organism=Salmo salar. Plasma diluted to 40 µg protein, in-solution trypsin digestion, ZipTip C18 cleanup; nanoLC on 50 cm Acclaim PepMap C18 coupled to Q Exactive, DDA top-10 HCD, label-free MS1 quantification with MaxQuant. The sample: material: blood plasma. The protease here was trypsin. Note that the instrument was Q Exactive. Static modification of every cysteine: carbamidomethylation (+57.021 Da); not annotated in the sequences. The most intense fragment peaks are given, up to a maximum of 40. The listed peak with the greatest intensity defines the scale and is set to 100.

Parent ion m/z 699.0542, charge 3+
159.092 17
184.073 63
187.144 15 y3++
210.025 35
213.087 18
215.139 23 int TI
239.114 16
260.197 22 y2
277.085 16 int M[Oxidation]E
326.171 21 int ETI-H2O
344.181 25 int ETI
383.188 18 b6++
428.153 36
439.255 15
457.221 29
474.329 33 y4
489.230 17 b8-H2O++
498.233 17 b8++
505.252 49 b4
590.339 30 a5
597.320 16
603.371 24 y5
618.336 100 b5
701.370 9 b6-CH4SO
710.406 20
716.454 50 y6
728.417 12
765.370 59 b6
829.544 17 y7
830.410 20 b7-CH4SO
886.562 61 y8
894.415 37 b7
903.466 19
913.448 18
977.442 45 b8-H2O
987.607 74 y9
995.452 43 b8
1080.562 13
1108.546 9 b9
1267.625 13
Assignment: RFSNLM[Oxidation]ETITGIIETLIK - 99%
Monoisotopic mass: 2094.1395 Da
Error: +0.6 ppm
Intensity explained: 71%
Species: Salmo salar
Neutral mass: 2094.141 Da